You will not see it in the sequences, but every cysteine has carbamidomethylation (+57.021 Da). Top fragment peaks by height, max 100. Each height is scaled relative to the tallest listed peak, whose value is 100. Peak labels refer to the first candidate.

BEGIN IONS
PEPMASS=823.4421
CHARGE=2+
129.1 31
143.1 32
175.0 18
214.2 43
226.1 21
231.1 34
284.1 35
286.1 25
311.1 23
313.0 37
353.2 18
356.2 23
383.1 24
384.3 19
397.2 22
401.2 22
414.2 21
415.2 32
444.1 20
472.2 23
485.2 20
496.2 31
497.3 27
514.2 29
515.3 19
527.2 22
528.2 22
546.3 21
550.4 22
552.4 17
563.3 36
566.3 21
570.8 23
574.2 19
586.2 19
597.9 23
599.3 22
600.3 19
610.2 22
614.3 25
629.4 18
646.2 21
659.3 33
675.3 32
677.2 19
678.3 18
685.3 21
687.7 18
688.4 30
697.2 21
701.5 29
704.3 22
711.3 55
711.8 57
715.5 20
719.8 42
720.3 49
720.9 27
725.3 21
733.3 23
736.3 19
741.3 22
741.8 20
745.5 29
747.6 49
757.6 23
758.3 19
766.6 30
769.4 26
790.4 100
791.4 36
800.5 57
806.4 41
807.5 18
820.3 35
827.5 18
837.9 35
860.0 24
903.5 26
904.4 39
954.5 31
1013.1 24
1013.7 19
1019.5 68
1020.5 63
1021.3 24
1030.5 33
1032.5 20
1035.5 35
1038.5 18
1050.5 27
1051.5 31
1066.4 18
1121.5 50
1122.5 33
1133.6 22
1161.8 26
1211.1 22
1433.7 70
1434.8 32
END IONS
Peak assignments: 563.3 [y5], 677.2 [y6 +N], 790.4 [y7 +I], 1019.5 [y9 +TQ], 286.1 [b3 +IAT], 415.2 [b4 +E], 514.2 [b5 +V], 129.1 [y1-H2O], 546.3 [y5-NH3], 397.2 [b4-H2O], 496.2 [b5-H2O], 599.3 [a6], 791.4 [y7 isotope]
Peptide call: IATEVITQINNNSTK
Est. probability: 0.90
Other candidates: none close
Mods: none
Elemental formula: C69H120N20O26
Calculated monoisotopic mass: 1644.8683 Da
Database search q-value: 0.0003
Protein: Pentapeptide repeat (Tery_3668, Q10YE4)
Protein's organism: Trichodesmium erythraeum
Residues the ladder does not order: I1-T3, T7-Q8, N11-K15

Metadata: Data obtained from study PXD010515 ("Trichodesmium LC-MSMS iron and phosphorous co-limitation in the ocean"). Organism of origin: Trichodesmium erythraeum IMS101. Trichodesmium erythraeum IMS101 was grown under replete, iron-limited, phosphorus-limited and Fe/P co-limited conditions. Cell lines had been selected under 380 or 750 ppm CO2 for about 7 years. The study compares label-free proteomes across nutrient and CO2 treatments with three biological replicates each. Recorded for this sample: strain: IMS101. Digestion protease: trypsin. Which instrument? Orbitrap Fusion. The fragment scans are low resolution (about ±0.5 m/z).